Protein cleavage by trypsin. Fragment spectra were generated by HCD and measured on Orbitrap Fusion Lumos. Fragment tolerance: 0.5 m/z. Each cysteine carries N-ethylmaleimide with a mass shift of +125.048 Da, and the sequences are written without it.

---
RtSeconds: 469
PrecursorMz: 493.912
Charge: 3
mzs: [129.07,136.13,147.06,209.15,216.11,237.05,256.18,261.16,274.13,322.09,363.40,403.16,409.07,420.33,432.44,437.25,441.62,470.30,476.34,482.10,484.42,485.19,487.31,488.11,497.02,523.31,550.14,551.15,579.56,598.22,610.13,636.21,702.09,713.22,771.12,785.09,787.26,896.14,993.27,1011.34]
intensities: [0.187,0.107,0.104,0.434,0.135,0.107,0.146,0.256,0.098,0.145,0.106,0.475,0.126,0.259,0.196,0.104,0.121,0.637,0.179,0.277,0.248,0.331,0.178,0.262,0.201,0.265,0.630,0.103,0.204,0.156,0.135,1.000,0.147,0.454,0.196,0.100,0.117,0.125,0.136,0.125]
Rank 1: AHILYHEEPENK (99%)
PTMs: none
Theoretical neutral mass: 1478.7154 Da
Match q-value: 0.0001
Neutral mass: 1478.714 Da
Residues whose order the peaks leave open: H6-E8, P9-E10
Ions assigned: 147.06 -> y1, 261.16 -> y2, 487.31 -> y4, 441.62 -> y7++, 523.31 -> y8++, 579.56 -> y9++, 636.21 -> y10++, 470.30 -> y11+++, 209.15 -> b2, 322.09 -> b3, 993.27 -> b8, 497.02 -> b8++, 610.13 -> b10++, 129.07 -> y1-H2O, 598.22 -> b5 or y5-H2O, 136.13 -> imm. Y